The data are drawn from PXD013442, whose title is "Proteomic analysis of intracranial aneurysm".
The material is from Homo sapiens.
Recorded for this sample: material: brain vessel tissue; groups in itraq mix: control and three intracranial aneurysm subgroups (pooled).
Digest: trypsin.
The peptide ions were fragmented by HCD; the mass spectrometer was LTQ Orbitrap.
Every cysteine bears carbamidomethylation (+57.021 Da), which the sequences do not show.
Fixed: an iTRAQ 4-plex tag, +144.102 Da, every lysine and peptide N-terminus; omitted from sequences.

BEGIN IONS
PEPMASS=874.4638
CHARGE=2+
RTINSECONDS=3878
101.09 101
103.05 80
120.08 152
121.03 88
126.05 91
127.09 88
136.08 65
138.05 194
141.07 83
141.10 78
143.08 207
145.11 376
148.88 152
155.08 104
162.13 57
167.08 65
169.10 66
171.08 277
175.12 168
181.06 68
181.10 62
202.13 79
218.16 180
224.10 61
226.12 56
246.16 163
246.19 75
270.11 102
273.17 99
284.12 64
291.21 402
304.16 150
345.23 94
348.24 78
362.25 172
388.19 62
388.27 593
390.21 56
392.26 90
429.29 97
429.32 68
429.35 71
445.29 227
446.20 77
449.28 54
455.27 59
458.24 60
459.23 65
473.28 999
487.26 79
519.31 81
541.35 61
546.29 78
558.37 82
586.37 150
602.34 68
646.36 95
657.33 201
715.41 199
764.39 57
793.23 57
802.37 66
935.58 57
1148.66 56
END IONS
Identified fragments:
175.12: y1
304.16: y2
546.29: y4
246.16: b1
345.23: b2
473.28: b3
586.37: b4
715.41: b5
455.27: b3-H2O
218.16: a1
445.29: a3
558.37: a4
145.11: whole tag
Best candidate: TVQIEASTVEIEER, probability 0.99
Elemental formula: C71[13C]3H126N19[15N]O28 | Intensity explained: 35% | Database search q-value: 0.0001 | Observed mass: 1746.913 Da | Order not shown by the fragments: A6-E10, I11-E12